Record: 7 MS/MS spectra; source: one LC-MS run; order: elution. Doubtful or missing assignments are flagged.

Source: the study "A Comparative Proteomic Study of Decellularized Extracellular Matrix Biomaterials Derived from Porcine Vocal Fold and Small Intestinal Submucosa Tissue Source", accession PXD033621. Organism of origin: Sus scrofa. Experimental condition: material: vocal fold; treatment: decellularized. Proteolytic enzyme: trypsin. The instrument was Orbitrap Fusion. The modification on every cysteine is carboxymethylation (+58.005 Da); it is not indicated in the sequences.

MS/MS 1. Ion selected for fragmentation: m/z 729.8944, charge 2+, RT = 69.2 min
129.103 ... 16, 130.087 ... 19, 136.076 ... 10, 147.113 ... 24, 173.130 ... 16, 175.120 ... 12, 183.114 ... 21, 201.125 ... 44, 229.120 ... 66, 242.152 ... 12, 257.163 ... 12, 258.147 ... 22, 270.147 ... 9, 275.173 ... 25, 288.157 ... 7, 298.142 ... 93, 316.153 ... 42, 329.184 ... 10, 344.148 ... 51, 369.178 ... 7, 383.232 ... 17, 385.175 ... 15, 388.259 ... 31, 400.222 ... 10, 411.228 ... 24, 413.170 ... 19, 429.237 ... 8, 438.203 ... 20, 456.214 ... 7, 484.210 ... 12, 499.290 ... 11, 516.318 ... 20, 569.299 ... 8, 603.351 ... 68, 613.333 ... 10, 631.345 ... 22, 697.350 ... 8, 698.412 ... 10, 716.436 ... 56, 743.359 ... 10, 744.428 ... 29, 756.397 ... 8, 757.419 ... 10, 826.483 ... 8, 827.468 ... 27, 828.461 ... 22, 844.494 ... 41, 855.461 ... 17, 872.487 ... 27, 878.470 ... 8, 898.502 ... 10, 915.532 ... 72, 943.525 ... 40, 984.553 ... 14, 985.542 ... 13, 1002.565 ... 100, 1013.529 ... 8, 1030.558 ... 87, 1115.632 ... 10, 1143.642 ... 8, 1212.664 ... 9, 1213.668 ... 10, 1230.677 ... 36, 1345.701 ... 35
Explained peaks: 298.14 -> b3-H2O | 1030.56 -> y9 | 915.53 -> y8 | 603.35 -> y5 | 229.12 -> b2 | 716.44 -> y6 | 201.13 -> a2 | 316.15 -> b3 | 844.49 -> y7 | 1230.68 -> y11 | 1345.70 -> y12 | 388.26 -> y3 | 827.47 -> y7-NH3 | 275.17 -> y2 | 147.11 -> y1 | 411.23 -> b4-H2O | 258.15 -> y2-NH3 | 516.32 -> y4 | 130.09 -> y1-NH3 | 129.10 -> y1-H2O | 257.16 -> y2-H2O | 242.15 -> QL internal | 499.29 -> y4-NH3 | 1213.67 -> y11-H2O 13C | 743.36 -> b7 | 898.50 -> y8-NH3 | 329.18 -> QLS internal | 400.22 -> AQLS internal | 1212.66 -> y11-H2O | 1013.53 -> y9-NH3 | 826.48 -> y7-H2O | 1143.64 -> y10 | 429.24 -> b4 | 288.16 -> a3
Sequence: IDSLS(+27.99)AQLSQLQK
Est. probability: 80%
Also possible: IDSLSAQLS(+27.99)QLQK 10%
Localization is not certain.

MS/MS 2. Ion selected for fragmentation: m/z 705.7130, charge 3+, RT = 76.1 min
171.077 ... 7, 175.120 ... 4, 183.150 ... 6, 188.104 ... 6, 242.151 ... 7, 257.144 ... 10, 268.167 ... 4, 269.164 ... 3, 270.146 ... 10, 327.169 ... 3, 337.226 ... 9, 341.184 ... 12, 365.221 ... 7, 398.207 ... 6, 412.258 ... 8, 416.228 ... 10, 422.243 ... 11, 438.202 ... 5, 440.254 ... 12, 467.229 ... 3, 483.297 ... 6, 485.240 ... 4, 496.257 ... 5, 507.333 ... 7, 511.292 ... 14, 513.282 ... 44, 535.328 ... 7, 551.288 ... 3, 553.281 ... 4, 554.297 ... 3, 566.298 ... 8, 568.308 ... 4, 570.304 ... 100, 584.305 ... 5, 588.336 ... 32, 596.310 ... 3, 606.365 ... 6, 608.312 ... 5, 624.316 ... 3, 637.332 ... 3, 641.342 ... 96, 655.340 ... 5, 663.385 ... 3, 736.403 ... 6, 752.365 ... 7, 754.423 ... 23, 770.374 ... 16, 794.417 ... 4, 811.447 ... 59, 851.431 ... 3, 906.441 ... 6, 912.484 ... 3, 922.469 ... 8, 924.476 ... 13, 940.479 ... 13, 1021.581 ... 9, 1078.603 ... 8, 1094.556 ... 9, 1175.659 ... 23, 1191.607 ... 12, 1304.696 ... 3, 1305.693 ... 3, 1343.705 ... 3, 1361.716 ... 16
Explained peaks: 570.30 -> y6 | 641.34 -> y7 | 811.45 -> y9 | 513.28 -> y5 | 588.34 -> y13^2 | 1175.66 -> y13 | 1361.72 -> b16 | 511.29 -> b6 | 940.48 -> b11 | 341.18 -> b4 | 440.25 -> b5 | 1191.61 -> b14 | 422.24 -> b5-H2O | 270.15 -> P(+15.99)GV internal | 257.14 -> y5^2 | 416.23 -> y4 | 1094.56 -> b13 | 1021.58 -> y11 | 412.26 -> a5 | 922.47 -> b11-H2O | 1078.60 -> y12 | 242.15 -> GIA internal | 535.33 -> PGPLGI internal | 365.22 -> PGPL internal | 171.08 -> P(+15.99)G internal | 483.30 -> a6 | 736.40 -> b9-H2O | 398.21 -> P(+15.99)GVAG internal | 496.26 -> y5-NH3 | 655.34 -> b8 | 568.31 -> b7 | 268.17 -> GPL internal | 553.28 -> y6-NH3 | 794.42 -> y9-NH3 | 485.24 -> P(+15.99)GVAGS internal | 175.12 -> y1 | 1305.69 -> b15 13C | 912.48 -> a11 | 1304.70 -> b15 | 624.32 -> y7-NH3 | 1343.71 -> b16-H2O | 637.33 -> b8-H2O
Sequence: GLP(+15.99)GVAGSVGEPGPLGIAGPP(+15.99)GAR
Est. probability: 65%

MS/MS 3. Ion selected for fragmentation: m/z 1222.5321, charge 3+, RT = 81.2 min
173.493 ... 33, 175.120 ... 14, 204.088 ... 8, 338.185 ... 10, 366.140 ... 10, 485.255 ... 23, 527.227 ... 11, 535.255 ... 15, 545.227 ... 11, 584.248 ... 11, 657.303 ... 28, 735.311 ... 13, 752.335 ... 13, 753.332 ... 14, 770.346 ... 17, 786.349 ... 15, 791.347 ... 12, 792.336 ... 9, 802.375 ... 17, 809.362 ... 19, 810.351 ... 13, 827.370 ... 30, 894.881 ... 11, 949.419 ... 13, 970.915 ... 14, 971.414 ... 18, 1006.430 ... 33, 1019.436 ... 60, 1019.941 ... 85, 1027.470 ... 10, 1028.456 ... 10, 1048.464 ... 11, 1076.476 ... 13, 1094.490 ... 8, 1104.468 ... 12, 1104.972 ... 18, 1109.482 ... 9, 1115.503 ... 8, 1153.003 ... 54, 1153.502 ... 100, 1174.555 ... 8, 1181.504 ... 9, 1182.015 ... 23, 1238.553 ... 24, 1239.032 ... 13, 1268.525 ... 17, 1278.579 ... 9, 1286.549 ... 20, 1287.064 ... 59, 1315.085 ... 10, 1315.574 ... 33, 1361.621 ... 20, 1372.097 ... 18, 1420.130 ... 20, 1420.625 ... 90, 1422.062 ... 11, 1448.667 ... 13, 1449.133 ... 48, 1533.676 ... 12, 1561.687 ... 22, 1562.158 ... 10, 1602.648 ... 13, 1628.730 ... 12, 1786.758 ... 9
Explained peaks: 1153.50 -> y9 | 1019.94 -> y19^2 13C | 1019.44 -> y19^2 | 1153.00 -> y22^2 | 1006.43 -> y8 | 827.37 -> b10 | 657.30 -> y5 | 485.26 -> y3 | 1182.02 -> y23^2 13C | 1286.55 -> y25^2 | 1361.62 -> b16 | 1420.13 -> y28^2 | 809.36 -> b10-H2O | 971.41 -> y18^2 13C | 1104.97 -> y21^2 13C | 1268.53 -> y10 | 770.35 -> b9 | 535.26 -> PP(+15.99)GPP(+15.99)G internal | 786.35 -> y6 | 175.12 -> y1 | 970.92 -> y18^2 | 753.33 -> b9-NH3 | 752.34 -> b9-H2O | 949.42 -> y7 | 1076.48 -> b13-H2O | 1602.65 -> y14 | 810.35 -> b10-NH3 | 1628.73 -> b19 | 1104.47 -> y21^2 | 527.23 -> b6-H2O | 584.25 -> b7-H2O | 545.23 -> b6 | 338.19 -> y2 | 1315.09 -> y26^2 | 1181.50 -> y23^2 | 1786.76 -> y16 | 1094.49 -> b13
Sequence: GSQGSQGPAGPP(+15.99)GPP(+15.99)GPP(+15.99)GPPGPSGGGYDFGYEGDFYR
Est. probability: 65%

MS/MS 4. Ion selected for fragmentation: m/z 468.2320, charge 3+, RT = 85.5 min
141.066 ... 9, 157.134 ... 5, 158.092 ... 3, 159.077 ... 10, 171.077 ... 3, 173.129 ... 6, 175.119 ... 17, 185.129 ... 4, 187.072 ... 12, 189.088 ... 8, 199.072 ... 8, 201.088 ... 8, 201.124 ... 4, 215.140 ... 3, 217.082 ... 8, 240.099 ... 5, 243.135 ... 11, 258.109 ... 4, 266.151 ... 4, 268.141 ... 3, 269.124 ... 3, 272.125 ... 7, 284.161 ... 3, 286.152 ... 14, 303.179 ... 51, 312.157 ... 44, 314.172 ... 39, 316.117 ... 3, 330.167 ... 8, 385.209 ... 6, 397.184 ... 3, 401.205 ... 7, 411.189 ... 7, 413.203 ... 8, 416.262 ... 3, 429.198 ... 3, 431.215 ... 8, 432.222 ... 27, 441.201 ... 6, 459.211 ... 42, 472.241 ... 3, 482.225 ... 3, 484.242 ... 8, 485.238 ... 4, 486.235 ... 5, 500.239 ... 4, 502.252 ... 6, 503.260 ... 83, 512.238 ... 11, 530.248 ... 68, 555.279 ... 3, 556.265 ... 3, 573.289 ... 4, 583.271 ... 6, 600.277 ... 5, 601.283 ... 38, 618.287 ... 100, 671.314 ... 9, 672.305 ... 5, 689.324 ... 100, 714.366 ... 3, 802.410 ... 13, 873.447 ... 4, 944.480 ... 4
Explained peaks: 618.29 -> y5 | 689.32 -> y6 | 503.26 -> y4 | 530.25 -> b5 | 303.18 -> y2 | 312.16 -> SLE-H2O internal | 601.28 -> b6 | 432.22 -> y3 | 175.12 -> y1 | 286.15 -> y2-NH3 | 802.41 -> y7 | 187.07 -> b2 | 512.24 -> b5-H2O | 243.14 -> LE internal | 159.08 -> a2 | 671.31 -> y6-H2O | 330.17 -> SLE internal | 431.22 -> SLET internal | 201.09 -> AE internal | 401.21 -> a4 | 411.19 -> b4-H2O | 583.27 -> b6-H2O | 173.13 -> SL-CO internal | 502.25 -> a5 | 240.10 -> EQ-H2O internal | 600.28 -> y5-H2O | 486.24 -> y4-NH3 | 157.13 -> AI-CO internal | 185.13 -> AI internal | 573.29 -> a6 | 873.45 -> y8 | 258.11 -> EQ internal | 201.12 -> SL internal | 158.09 -> y1-NH3 | 714.37 -> b7 | 215.14 -> LE-CO internal | 429.20 -> b4 | 316.12 -> DAE internal
Sequence: (+27.99)-ASLETAIADAEQR
Est. probability: 70%
Also possible: AS(+27.99)LETAIADAEQR 15%
Localization is not certain.

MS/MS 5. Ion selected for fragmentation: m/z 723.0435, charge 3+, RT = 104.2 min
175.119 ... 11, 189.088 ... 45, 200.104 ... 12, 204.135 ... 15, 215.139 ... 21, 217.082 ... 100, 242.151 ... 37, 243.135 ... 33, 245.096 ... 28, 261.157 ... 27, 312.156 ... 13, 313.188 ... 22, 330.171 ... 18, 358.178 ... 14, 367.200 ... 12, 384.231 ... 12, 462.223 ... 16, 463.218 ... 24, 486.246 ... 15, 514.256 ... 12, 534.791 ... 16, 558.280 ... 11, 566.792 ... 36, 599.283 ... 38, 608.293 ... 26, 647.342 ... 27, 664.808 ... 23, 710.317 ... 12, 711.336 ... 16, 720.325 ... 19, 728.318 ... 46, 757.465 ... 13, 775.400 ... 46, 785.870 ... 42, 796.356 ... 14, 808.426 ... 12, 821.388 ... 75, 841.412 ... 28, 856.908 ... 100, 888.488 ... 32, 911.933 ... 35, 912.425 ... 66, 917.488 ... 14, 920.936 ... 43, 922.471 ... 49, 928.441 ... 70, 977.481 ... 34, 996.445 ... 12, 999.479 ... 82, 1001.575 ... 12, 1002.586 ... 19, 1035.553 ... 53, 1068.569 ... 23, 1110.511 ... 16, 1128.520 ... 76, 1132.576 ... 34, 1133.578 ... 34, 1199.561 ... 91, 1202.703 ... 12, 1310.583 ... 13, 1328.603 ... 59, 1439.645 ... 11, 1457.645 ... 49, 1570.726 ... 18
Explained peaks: 1035.55 -> b8 | 922.47 -> b7 | 775.40 -> b6 | 566.79 -> y10^2 | 1133.58 -> y10 13C | 1132.58 -> y10 | 888.49 -> y8 | 647.34 -> b5 | 261.16 -> y2 | 463.22 -> y4 | 1068.57 -> y10-CH4SO | 534.79 -> y10-CH4SO^2
Sequence: KIEFEQFLPM(+15.99)LQAISN(+0.98)NK
Est. probability: 55%
Also possible: KIEFEQFLP(+15.99)MLQAISN(+0.98)NK 10%
Localization is not certain.

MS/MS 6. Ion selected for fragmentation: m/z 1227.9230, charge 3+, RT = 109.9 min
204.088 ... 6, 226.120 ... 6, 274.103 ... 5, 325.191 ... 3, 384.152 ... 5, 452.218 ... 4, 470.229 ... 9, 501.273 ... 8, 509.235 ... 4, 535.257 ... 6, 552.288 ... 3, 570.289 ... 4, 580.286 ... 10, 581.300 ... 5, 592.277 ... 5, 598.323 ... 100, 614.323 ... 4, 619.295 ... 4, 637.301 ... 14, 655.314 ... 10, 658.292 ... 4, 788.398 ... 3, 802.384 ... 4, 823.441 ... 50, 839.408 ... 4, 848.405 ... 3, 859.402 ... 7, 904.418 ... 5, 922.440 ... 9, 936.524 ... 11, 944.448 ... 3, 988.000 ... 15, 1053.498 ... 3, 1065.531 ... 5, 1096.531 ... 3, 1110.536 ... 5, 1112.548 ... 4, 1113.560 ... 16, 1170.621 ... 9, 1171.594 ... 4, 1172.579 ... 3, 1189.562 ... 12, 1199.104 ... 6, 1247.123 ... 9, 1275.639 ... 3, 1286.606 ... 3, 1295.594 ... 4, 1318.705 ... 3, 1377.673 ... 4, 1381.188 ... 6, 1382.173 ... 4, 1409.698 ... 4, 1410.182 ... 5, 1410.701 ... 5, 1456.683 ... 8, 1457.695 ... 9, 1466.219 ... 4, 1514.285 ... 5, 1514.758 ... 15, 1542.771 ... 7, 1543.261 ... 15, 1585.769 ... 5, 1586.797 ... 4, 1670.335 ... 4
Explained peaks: 598.32 -> y5 | 823.44 -> y7 | 1113.56 -> y21^2 | 988.00 -> y18^2 | 1543.26 -> y31^2 13C | 637.30 -> b8-H2O | 1189.56 -> b14 | 936.52 -> y8 | 655.31 -> b8 | 580.29 -> b7-H2O | 1457.70 -> b17 13C | 922.44 -> b11 | 1170.62 -> y10 | 1247.12 -> y24^2 | 1456.68 -> b17 | 501.27 -> y4 | 1542.77 -> y31^2 | 535.26 -> PP(+15.99)GP(+15.99)PG internal | 226.12 -> PQ internal | 384.15 -> b5-H2O | 274.10 -> b3 | 581.30 -> y5-NH3 | 904.42 -> b11-H2O | 452.22 -> PPQE internal | 1286.61 -> b15 | 1275.64 -> y25^2 | 325.19 -> AGPV internal
Sequence: TGDAGPVGPP(+15.99)GP(+15.99)PGPP(+15.99)GPPGPPSGGFDFSFLPQPPQEK
Est. probability: 20%
Also possible: TGDAGPVGP(+15.99)PGPP(+15.99)GPP(+15.99)GPPGPPSGGFDFSFLPQPPQEK 20%
Localization is not certain.

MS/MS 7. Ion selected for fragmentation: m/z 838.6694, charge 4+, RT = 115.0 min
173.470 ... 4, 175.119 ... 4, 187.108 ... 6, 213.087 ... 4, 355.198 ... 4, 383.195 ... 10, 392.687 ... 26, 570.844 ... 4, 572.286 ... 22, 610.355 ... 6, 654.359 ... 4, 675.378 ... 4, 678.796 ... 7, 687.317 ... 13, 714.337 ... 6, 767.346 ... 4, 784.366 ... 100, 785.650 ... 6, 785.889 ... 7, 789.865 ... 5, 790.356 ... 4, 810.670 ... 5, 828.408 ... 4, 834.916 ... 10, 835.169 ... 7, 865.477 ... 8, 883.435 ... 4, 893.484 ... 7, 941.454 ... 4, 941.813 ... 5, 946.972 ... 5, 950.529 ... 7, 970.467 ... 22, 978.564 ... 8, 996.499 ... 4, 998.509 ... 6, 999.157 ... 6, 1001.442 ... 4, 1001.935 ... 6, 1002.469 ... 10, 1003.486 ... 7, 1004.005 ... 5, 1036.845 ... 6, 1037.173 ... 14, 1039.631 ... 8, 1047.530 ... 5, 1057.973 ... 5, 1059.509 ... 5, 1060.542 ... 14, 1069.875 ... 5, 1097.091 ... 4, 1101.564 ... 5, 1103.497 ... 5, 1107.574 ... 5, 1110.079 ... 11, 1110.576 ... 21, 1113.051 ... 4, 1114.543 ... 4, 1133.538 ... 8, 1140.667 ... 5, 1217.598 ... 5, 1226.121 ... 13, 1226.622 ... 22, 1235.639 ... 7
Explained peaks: 784.37 -> y6 | 392.69 -> y6^2 | 1226.62 -> b22-NH3^2 | 572.29 -> y4 | 970.47 -> y8 | 1110.58 -> b20^2 13C | 1060.54 -> b19^2 | 687.32 -> y5 | 1226.12 -> b22-H2O^2 | 1110.08 -> b20^2 | 383.20 -> PDGL internal | 1002.47 -> y16^2 | 1133.54 -> y9 | 978.56 -> b10 | 865.48 -> b9 | 610.36 -> b6 | 187.11 -> SV internal | 1101.56 -> b20-NH3^2 | 883.44 -> y7 | 355.20 -> GLPS internal | 1114.54 -> y18-NH3^2 | 213.09 -> PD internal | 175.12 -> y1 | 767.35 -> y6-NH3
Sequence: KVPDGLPSALEQLYLEHNN(+0.98)VYSVPDSYFR
Est. probability: 45%
Also possible: KVPDGLPSALEQLYLEHN(+0.98)NVYSVPDSYFR 35%
Localization is not certain.